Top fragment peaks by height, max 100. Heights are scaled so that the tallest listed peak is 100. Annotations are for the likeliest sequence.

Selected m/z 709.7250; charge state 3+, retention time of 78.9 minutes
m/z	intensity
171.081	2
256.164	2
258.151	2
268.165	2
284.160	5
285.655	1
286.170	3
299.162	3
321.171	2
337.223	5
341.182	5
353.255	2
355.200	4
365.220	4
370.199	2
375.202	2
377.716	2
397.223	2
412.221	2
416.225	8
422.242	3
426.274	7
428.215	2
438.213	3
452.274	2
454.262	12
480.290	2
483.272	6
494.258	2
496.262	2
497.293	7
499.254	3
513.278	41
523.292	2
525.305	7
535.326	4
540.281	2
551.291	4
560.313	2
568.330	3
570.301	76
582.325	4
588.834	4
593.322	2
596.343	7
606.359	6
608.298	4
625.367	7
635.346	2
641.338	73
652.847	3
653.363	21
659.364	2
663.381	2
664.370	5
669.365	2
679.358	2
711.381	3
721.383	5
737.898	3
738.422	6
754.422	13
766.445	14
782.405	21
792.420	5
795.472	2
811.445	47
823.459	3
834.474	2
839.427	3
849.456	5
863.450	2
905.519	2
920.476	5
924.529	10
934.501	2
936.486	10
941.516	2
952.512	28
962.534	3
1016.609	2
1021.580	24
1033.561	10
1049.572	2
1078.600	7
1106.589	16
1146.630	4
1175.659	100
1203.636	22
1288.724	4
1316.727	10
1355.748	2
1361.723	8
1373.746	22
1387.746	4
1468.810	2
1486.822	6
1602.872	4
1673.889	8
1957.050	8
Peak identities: 416.23 (y4+); 513.28 (y5+ +P); 570.30 (y6+ +G); 285.66 (y6++); 641.34 (y7+ +A); 321.17 (y7++); 754.42 (y8+ +I); 377.72 (y8++); 811.45 (y9+ +G); 924.53 (y10+ +L); 1021.58 (y11+ +P); 1078.60 (y12+ +G); 1175.66 (y13+ +P); 652.85 (y14++ +E); 1361.72 (y15+ +G); 737.90 (y16++ +L); 1602.87 (y18+ +GA); 1673.89 (y19+ +A); 1957.05 (y22+ +P[+15.9949]GI); 284.16 (b3+ +GLP[+15.9949]); 341.18 (b4+ +G); 454.26 (b5+ +I); 525.31 (b6+ +A); 582.33 (b7+ +G); 653.36 (b8+ +A); 766.45 (b9+ +L); 823.46 (b10+ +G); 952.51 (b11+ +E); 1049.57 (b12+ +P); 1106.59 (b13+ +G); 1203.64 (b14+ +P); 1316.73 (b15+ +L); 1373.75 (b16+ +G); 1486.82 (b17+ +I); 635.35 (b8-H2O+); 934.50 (b11-H2O+); 1355.75 (b16-H2O+); 1468.81 (b17-H2O+); 256.16 (a3+); 426.27 (a5+); 625.37 (a8+); 795.47 (a10+); 1288.72 (a15+); 268.17 (int GPL); 355.20 (int P[+15.9949]GIA); 365.22 (int PGPL); 412.22 (int P[+15.9949]GIAG); 422.24 (int PGPLG); 535.33 (int PGPLGI)
Call: GLP[+15.9949]GIAGALGEPGPLGIAGPP[+15.9949]GAR
Match probability: 70%
Measured neutral mass: 2126.153 Da

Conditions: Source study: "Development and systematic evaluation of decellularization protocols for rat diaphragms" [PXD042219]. Organism of origin: Rattus norvegicus. Protein digestion was performed with trypsin. Which instrument? impact II.